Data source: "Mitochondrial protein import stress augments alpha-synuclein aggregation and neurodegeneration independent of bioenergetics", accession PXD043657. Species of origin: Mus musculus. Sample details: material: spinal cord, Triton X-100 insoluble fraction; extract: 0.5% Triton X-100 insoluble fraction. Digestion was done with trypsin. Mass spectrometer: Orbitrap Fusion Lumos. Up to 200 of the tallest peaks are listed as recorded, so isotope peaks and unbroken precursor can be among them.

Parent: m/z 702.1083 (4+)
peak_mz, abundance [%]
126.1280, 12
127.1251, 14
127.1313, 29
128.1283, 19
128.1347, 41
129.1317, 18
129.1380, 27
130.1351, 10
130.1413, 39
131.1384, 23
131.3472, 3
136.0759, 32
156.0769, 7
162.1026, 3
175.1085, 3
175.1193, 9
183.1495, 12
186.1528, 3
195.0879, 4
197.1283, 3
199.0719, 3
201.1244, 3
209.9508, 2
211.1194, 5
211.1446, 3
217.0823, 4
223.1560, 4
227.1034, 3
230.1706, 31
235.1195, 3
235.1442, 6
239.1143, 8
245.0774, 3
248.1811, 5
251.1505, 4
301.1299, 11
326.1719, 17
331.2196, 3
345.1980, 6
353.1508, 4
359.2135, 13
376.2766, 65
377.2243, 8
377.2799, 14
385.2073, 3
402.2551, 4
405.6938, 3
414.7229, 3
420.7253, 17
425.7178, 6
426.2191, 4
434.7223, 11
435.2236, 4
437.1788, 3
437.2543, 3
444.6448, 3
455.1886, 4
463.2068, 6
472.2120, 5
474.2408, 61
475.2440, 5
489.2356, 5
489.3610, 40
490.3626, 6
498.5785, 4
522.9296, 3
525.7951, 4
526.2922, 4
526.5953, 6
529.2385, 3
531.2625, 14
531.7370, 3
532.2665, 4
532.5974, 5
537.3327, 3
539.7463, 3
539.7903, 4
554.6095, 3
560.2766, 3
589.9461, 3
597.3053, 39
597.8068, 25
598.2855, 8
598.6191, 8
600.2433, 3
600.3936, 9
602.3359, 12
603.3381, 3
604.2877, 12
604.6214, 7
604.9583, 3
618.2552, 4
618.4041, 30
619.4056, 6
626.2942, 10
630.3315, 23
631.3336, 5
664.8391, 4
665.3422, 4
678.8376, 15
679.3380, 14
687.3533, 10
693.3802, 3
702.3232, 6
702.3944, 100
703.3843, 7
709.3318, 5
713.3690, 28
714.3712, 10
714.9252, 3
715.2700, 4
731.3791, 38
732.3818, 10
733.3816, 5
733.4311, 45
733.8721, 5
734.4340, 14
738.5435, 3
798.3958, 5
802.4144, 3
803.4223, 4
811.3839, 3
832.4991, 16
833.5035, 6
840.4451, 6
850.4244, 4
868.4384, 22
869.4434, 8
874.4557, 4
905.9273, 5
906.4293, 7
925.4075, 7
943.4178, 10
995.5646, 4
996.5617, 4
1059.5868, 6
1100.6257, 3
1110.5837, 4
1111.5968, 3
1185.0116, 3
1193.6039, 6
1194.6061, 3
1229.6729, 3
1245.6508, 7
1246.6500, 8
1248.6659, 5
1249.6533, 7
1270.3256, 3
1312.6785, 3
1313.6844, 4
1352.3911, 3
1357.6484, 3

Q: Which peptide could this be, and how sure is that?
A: [TMT6plex]-EN[Deamidated]GVTHPIDYHTTDYVDEIK[TMT6plex] (99%)

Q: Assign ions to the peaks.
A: 376.2766 y1+ +K[TMT6plex], 489.3610 y2+ +I, 618.4041 y3+ +E, 733.4311 y4+ +D, 832.4991 y5+ +V, 995.5646 y6+ +Y, 1110.5837 y7+ +D, 1312.6785 y9+ +TT, 359.2135 b1+ +[TMT6plex]-E, 474.2408 b2+ +N[Deamidated], 531.2625 b3+ +G, 630.3315 b4+ +V, 731.3791 b5+ +T, 868.4384 b6+ +H, 434.7223 b6++, 539.7903 b8++ +PI, 1193.6039 b9+ +D, 597.3053 b9++, 678.8376 b10++ +Y, 498.5785 b11+++ +H, 905.9273 b14++ +TTD, 604.2877 b14+++, 600.3936 y3-H2O+, 798.3958 y11-NH3++, 713.3690 b5-H2O+, 850.4244 b6-H2O+, 425.7178 b6-H2O++, 331.2196 a1+, 602.3359 a4+, 703.3843 a5+, 840.4451 a6+, 183.1495 PI-CO internal, 199.0719 TD-H2O internal, 201.1244 VT internal, 211.1194 TH-CO internal, 211.1446 PI internal, 217.0823 TD internal, 235.1195 HP internal, 239.1143 TH internal, 245.0774 DE internal, 301.1299 YH internal, 326.1719 PID internal, 455.1886 HTTD internal, 489.2356 PIDY internal, 529.2385 IDYH internal, 626.2942 PIDYH internal, 136.0759 imm. Y, 230.1706 whole tag, 126.1280 reporter, 127.1251 reporter, 127.1313 reporter, 128.1283 reporter, 128.1347 reporter, 129.1317 reporter, 129.1380 reporter, 130.1351 reporter, 130.1413 reporter, 131.1384 reporter, 377.2799 y1+ M+1, 426.2191 b6-H2O++ M+1, 435.2236 b6++ M+1, 475.2440 b2+ M+1, 490.3626 y2+ M+1, 532.2665 b3+ M+1, 597.8068 b9++ M+1, 603.3381 a4+ M+1, 604.6214 b14+++ M+1, 604.9583 b14+++ M+2, 619.4056 y3+ M+1, 631.3336 b4+ M+1, 679.3380 b10++ M+1, 714.3712 b5-H2O+ M+1, 732.3818 b5+ M+1, 733.3816 b5+ M+2, 734.4340 y4+ M+1, 833.5035 y5+ M+1, 869.4434 b6+ M+1, 906.4293 b14++ M+1, 996.5617 y6+ M+1, 1111.5968 y7+ M+1, 1194.6061 b9+ M+1, 1313.6844 y9+ M+1